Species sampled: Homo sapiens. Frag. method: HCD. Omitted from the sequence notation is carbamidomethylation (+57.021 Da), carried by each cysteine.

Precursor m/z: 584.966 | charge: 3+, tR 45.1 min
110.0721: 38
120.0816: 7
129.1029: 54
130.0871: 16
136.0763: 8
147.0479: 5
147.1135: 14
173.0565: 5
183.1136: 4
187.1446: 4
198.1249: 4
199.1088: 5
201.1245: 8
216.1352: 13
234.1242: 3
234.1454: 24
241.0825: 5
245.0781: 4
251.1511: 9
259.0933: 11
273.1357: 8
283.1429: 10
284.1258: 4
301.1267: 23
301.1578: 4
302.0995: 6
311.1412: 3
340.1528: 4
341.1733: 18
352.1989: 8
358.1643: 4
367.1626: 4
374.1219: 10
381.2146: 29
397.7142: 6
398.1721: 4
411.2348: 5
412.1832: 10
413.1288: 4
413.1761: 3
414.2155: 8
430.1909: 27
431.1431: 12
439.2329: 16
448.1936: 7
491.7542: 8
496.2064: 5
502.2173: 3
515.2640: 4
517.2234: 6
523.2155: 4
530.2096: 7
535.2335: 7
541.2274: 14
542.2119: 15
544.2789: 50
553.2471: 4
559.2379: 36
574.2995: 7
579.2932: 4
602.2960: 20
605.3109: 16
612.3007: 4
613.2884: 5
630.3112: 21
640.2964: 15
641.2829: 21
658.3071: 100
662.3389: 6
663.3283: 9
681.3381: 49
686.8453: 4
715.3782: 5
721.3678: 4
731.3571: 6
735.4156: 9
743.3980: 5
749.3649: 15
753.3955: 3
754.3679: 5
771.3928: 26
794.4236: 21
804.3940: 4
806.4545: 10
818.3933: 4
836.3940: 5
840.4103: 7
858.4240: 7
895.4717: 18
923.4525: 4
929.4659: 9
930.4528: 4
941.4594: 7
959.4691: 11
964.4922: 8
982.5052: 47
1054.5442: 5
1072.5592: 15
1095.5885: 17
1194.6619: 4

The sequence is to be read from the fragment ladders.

With a charge of 3+, the precursor at m/z 584.966 amounts to 1751.876 Da as a neutral molecule.

The y-ion series, read from the C-terminus, with a start of 19.018 (water plus a proton):
y1 147.1135: +128.0957 = K
y2 234.1454: +87.0319 = S
y3 381.2146: +147.0692 = F
y4 544.2789: +163.0643 = Y
y5 681.3381: +137.0592 = H
y6 794.4236: +113.0855 = L/I
y7 895.4717: +101.0481 = T
y8 982.5052: +87.0335 = S
y9 1095.5885: +113.0833 = L/I
y10 1194.6619: +99.0734 = V
From the last y ion to the intact peptide (MH+): 558.22 = an unassigned stretch

The b ladder begins at 1.007 (a proton) and is read from the N-terminus:
b? 430.1909: +429.1836 = an unassigned stretch
b? 559.2379: +129.0470 = E
b? 658.3071: +99.0692 = V
b? 771.3928: +113.0857 = L/I
b? 858.4240: +87.0312 = S
b? 959.4691: +101.0451 = T
b? 1072.5592: +113.0901 = L/I

These singly charged ions give only part of the sequence: [429.1836]EVLSTLHYFSK. Any L could be I.

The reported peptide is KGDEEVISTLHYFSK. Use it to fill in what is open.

Gap 429.1836 -> KGDE (429.186)
Total: 1751.873 Da calculated, 1751.876 Da from the precursor.

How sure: almost certain
What each peak is:
m/z 110.0721: Imm-H
m/z 120.0816: Imm-F
m/z 129.1029: y1-H2O+
m/z 130.0871: y1-NH3+
m/z 136.0763: Imm-Y
m/z 147.1135: y1+
m/z 173.0565: GD internal
m/z 183.1136: IS-H2O internal
m/z 201.1245: IS internal
m/z 216.1352: y2-H2O+
m/z 234.1454: y2+
m/z 241.0825: EE-H2O internal
m/z 245.0781: DE internal
m/z 251.1511: LH internal
m/z 259.0933: EE internal
m/z 283.1429: b3-H2O+
m/z 284.1258: b3-NH3+
m/z 302.0995: GDE internal
m/z 311.1412: YF internal
m/z 340.1528: EEV-H2O internal
m/z 341.1733: y5++
m/z 352.1989: TLH internal
m/z 358.1643: EEV internal
m/z 374.1219: DEE internal
m/z 381.2146: y3+
m/z 397.7142: y6++
m/z 398.1721: YFS internal
m/z 412.1832: b4-H2O+
m/z 414.2155: LHY internal
m/z 430.1909: b4+
m/z 431.1431: GDEE internal
m/z 439.2329: y7-H2O++
m/z 491.7542: y8++
m/z 515.2640: TLHY internal
m/z 535.2335: HYFS internal
m/z 541.2274: b5-H2O+
m/z 542.2119: b5-NH3+
m/z 544.2789: y4+
m/z 559.2379: b5+
m/z 579.2932: p-NH3+++
m/z 605.3109: b11++
m/z 630.3112: a6+
m/z 640.2964: b6-H2O+
m/z 641.2829: b6-NH3+
m/z 658.3071: b6+
m/z 663.3283: y5-H2O+
m/z 681.3381: y5+
m/z 686.8453: b12++
m/z 743.3980: a7+
m/z 754.3679: b7-NH3+
m/z 771.3928: b7+
m/z 794.4236: y6+
m/z 804.3940: y14-NH3++
m/z 840.4103: b8-H2O+
m/z 858.4240: b8+
m/z 895.4717: y7+
m/z 941.4594: b9-H2O+
m/z 959.4691: b9+
m/z 964.4922: y8-H2O+
m/z 982.5052: y8+
m/z 1054.5442: b10-H2O+
m/z 1072.5592: b10+
m/z 1095.5885: y9+
m/z 1194.6619: y10+